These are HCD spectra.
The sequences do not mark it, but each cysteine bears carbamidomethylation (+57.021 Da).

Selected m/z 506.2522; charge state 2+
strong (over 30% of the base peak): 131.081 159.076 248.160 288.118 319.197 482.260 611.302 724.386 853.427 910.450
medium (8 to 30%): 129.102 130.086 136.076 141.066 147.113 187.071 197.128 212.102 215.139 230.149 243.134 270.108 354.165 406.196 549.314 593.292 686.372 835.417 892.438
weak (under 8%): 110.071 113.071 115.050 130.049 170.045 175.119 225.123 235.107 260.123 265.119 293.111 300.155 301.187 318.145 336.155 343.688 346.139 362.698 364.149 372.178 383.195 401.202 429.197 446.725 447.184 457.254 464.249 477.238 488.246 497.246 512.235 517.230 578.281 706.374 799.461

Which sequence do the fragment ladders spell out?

The neutral mass of the precursor (m/z 506.2522, 2+) is 1010.490 Da.

y series (read from the C-terminus; start 19.018, water plus a proton):
y1 147.113: +128.095 = K
y2 248.160: +101.047 = T
y3 319.197: +71.037 = A
y4 482.260: +163.063 = Y
y5 611.302: +129.042 = E
y6 724.386: +113.084 = L/I
y7 853.427: +129.041 = E
y8 910.450: +57.023 = G
Between the last y ion and the whole peptide (MH+): 101.05 = T

In the b series, reading runs from the N-terminus and begins at a proton (1.007):
b2 159.076: +158.069 = possibly A + S, or G + T (order not shown)
b3 288.118: +129.042 = E
b4 401.202: +113.084 = L/I

The spectrum matches TGELEYATK, whose calculated mass is 1010.492 Da. Caveat: nothing in these steps tells L from I.

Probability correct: 0.99
Peak identities: 147.113 [y1], 248.160 [y2], 319.197 [y3], 482.260 [y4], 611.302 [y5], 724.386 [y6], 362.698 [y6 2+], 853.427 [y7], 910.450 [y8], 159.076 [b2], 288.118 [b3], 401.202 [b4], 129.102 [y1-H2O], 130.086 [y1-NH3], 230.149 [y2-H2O], 301.187 [y3-H2O], 464.249 [y4-H2O], 593.292 [y5-H2O], 706.374 [y6-H2O], 835.417 [y7-H2O], 892.438 [y8-H2O], 446.725 [y8-H2O 2+], 141.066 [b2-H2O], 270.108 [b3-H2O], 383.195 [b4-H2O], 512.235 [b5-H2O], 131.081 [a2], 260.123 [a3], 497.246 [p-H2O 2+], 187.071 [int(GE)], 215.139 [int(EL-CO)], 225.123 [int(EL-H2O)], 235.107 [int(YA)], 243.134 [int(EL)], 265.119 [int(EY-CO)], 293.111 [int(EY)], 300.155 [int(GEL)], 318.145 [int(YAT-H2O)], 336.155 [int(YAT)], 346.139 [int(EYA-H2O)], 354.165 [int(ELE-H2O)], 364.149 [int(EYA)], 372.178 [int(ELE)], 406.196 [int(LEY)], 429.197 [int(GELE)], 136.076 [immonium Y]